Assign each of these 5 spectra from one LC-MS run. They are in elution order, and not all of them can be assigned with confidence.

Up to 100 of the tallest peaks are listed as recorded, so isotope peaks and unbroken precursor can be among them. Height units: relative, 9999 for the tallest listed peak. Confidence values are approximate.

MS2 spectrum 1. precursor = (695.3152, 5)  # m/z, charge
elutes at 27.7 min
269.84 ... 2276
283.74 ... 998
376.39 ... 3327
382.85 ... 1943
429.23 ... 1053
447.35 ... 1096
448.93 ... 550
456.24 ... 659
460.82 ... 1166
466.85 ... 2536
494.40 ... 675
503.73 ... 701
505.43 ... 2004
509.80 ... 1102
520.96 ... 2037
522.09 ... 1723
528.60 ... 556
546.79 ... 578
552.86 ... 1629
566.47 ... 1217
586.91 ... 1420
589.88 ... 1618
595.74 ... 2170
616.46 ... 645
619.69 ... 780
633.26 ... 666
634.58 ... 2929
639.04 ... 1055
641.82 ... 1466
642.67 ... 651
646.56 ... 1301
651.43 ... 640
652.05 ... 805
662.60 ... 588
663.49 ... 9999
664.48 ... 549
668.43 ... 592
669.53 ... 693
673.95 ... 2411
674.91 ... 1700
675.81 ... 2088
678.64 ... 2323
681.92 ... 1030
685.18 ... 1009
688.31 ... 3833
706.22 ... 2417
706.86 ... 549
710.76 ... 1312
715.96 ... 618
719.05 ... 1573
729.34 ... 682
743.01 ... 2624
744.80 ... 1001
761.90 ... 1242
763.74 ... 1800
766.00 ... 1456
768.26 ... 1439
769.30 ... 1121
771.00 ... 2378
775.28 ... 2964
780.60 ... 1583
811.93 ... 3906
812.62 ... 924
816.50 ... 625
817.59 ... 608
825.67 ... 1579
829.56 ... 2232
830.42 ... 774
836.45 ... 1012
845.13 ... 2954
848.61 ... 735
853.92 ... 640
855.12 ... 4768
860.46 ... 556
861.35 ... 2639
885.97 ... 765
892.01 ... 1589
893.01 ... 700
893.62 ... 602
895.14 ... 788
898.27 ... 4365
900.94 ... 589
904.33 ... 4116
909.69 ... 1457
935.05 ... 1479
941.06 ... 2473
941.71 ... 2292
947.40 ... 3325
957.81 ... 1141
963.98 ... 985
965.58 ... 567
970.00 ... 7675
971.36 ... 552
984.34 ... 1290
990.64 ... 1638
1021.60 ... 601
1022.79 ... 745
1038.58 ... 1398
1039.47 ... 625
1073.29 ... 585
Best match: [TMT6plex]-QAHSEEEK[TMT6plex]EEEEEEEEEEEEEK[TMT6plex] and a sodium ion in place of a proton (+21.982 Da), position not fixed by the fragments [fairly high]
Species: Mus musculus
Ions assigned: [(376.39, "y1"), (505.43, "y2"), (586.91, "y7 2+"), (845.13, "y11 2+"), (909.69, "y12 2+"), (1038.58, "y14 2+"), (811.93, "y15 3+"), (970.00, "y19 3+"), (429.23, "b2"), (566.47, "b3"), (283.74, "b3 2+"), (456.24, "b6 2+"), (520.96, "b7 2+"), (904.33, "b18 3+"), (947.40, "b19 3+")]

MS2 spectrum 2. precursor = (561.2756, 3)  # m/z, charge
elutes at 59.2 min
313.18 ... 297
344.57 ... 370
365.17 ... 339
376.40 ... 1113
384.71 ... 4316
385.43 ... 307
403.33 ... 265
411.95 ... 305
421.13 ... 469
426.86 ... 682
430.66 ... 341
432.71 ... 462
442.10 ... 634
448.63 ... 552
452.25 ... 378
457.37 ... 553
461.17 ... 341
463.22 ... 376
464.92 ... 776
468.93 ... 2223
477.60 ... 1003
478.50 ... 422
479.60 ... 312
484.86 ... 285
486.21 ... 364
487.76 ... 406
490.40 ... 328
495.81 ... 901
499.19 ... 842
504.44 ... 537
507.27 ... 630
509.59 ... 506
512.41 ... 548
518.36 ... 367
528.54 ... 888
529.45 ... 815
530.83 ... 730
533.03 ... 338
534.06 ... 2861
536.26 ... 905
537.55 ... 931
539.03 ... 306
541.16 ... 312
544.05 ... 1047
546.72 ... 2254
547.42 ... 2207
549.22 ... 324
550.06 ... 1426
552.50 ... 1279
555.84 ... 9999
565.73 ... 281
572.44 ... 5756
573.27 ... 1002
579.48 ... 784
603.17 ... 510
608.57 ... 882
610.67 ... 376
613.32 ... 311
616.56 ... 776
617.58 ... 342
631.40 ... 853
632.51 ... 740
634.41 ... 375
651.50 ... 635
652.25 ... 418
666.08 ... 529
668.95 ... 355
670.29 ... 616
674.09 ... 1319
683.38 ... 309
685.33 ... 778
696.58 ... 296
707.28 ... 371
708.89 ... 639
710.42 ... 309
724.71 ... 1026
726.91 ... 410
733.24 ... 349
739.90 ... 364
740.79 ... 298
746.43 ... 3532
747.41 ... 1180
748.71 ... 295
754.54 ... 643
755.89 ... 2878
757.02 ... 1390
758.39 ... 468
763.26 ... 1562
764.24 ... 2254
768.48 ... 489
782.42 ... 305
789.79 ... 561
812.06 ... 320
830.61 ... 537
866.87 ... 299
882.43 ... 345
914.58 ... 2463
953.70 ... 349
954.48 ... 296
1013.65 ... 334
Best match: not identified

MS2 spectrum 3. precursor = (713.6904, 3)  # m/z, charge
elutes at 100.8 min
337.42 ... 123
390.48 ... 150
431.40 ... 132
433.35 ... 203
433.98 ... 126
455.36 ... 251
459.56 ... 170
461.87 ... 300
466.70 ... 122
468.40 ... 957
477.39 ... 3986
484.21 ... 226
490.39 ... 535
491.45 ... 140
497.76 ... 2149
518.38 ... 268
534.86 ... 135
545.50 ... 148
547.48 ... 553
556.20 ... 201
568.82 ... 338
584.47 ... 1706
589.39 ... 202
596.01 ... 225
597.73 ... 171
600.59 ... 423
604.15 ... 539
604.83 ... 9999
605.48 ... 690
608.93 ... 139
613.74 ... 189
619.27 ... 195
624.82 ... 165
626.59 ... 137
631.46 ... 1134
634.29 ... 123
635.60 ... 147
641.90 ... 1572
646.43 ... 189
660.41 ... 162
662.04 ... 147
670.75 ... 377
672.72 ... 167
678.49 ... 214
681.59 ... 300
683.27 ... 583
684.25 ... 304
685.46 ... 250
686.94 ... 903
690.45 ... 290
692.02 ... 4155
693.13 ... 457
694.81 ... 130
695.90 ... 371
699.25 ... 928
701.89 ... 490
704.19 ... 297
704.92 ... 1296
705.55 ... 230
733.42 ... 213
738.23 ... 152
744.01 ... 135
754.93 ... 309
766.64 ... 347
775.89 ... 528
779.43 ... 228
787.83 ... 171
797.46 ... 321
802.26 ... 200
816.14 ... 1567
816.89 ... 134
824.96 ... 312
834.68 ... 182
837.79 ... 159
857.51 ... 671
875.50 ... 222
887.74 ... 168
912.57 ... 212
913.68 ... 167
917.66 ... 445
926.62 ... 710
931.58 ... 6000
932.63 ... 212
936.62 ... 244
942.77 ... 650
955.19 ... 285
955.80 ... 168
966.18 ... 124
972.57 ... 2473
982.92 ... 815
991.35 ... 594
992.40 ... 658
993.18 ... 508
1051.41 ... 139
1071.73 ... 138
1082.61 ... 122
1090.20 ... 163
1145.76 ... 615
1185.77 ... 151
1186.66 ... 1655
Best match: [TMT6plex]-C[Carbamidomethyl]QLPEDVDPTSVTSALR with a sodium ion in place of a proton (+21.982 Da) (unlocalised) [fairly high]
Species: Mus musculus
Ions assigned: [(547.48, "y5"), (733.42, "y7"), (931.58, "y9"), (584.47, "y11 2+"), (641.90, "y12 2+"), (754.93, "y14 2+"), (875.50, "y16 2+"), (518.38, "b2"), (631.46, "b3"), (857.51, "b5"), (972.57, "b6"), (604.83, "b8 2+"), (926.62, "b15 2+"), (982.92, "b16 2+"), (490.39, "a2"), (932.63, "y9 M+1")]

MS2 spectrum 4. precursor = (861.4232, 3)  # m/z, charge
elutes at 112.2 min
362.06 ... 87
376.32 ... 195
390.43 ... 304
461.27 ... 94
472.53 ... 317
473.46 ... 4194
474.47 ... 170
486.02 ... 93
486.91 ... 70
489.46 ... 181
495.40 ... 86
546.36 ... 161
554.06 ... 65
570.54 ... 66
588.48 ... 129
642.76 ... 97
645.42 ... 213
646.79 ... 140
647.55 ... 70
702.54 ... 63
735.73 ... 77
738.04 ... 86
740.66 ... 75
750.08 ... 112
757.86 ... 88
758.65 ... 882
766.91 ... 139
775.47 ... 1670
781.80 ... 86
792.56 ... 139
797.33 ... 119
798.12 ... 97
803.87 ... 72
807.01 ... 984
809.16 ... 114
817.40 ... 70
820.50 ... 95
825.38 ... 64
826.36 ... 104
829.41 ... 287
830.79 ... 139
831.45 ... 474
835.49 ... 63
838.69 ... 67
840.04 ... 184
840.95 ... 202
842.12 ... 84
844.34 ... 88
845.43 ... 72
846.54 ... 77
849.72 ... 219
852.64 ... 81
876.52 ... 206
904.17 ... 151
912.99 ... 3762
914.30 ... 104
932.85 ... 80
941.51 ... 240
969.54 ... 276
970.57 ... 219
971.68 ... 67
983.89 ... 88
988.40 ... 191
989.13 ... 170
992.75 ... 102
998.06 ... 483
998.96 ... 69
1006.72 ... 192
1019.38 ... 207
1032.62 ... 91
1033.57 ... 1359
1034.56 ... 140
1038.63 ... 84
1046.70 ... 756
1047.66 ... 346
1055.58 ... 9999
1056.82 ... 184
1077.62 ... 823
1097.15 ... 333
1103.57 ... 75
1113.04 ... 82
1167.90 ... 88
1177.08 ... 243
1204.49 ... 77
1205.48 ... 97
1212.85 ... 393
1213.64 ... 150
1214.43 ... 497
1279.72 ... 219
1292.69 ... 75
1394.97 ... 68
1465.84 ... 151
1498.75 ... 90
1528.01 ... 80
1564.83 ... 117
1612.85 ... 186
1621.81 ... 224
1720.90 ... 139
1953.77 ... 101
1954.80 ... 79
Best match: [TMT6plex]-C[Carbamidomethyl]VGVGESDGSIWNPDGIDPK[TMT6plex] with a sodium ion in place of a proton (+21.982 Da) (unlocalised) [fairly high]
Species: Mus musculus
Ions assigned: [(473.46, "y2"), (758.65, "y5"), (775.47, "y12 2+"), (876.52, "y14 2+"), (969.54, "y16 2+"), (1019.38, "y17 2+"), (1097.15, "y19 2+"), (390.43, "b1"), (645.42, "b4"), (831.45, "b6"), (1033.57, "b8"), (912.99, "b15 2+"), (998.06, "b17 2+"), (1055.58, "b18 2+"), (1046.70, "b18-H2O 2+"), (474.47, "y2 M+1"), (1034.56, "b8 M+1")]

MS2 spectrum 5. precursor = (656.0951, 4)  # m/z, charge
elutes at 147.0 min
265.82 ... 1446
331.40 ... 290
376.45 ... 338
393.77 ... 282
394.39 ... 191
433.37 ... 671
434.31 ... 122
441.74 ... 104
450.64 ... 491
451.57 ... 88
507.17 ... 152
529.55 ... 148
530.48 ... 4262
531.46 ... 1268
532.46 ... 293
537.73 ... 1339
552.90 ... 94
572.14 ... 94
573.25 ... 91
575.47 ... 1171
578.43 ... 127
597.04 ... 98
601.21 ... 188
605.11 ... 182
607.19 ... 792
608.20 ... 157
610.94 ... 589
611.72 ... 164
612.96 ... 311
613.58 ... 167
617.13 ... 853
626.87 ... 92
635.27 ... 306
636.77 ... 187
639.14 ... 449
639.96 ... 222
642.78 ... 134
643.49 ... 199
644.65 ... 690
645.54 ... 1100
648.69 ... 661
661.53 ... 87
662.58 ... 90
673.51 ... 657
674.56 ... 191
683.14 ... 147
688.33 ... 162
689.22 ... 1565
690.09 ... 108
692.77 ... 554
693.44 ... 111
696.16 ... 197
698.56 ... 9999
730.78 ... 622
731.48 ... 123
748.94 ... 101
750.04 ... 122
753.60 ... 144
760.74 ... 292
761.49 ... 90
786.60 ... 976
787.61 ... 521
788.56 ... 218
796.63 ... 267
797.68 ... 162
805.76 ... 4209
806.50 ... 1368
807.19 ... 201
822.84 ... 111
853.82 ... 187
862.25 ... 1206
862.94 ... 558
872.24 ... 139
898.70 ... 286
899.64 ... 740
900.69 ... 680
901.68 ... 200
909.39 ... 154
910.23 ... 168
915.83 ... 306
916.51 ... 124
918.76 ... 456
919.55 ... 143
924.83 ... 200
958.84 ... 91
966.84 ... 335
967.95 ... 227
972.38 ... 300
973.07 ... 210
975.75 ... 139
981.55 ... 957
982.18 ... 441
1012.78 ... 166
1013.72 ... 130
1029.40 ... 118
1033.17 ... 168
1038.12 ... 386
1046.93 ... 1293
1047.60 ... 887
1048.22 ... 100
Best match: [TMT6plex]-SGLGELILPENEPGSSIMPGK[TMT6plex] with a calcium ion in place of two protons (+37.947 Da) (unlocalised) [fairly high]
Species: Mus musculus
Ions assigned: [(376.45, "y1"), (433.37, "y2"), (530.48, "y3"), (265.82, "y3 2+"), (331.40, "y4 2+"), (805.76, "y13 2+"), (862.25, "y14 2+"), (918.76, "y15 2+"), (673.51, "b5"), (786.60, "b6"), (899.64, "b7"), (1046.93, "b18 2+"), (610.94, "b10-H2O 2+"), (645.54, "a5"), (434.31, "y2 M+1"), (531.46, "y3 M+1"), (674.56, "b5 M+1"), (787.61, "b6 M+1")]

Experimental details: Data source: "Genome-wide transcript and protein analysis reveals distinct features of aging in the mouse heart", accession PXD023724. Sample species: Mus musculus. Sample details: strain: Diversity Outbred; material: heart; mixed in run: 10 mice of ages 6, 12 and 18 months, both sexes. Protease used: trypsin. MS instrument: Orbitrap Fusion | fragmentation: CID. Fragment m/z values are accurate only to about 0.5.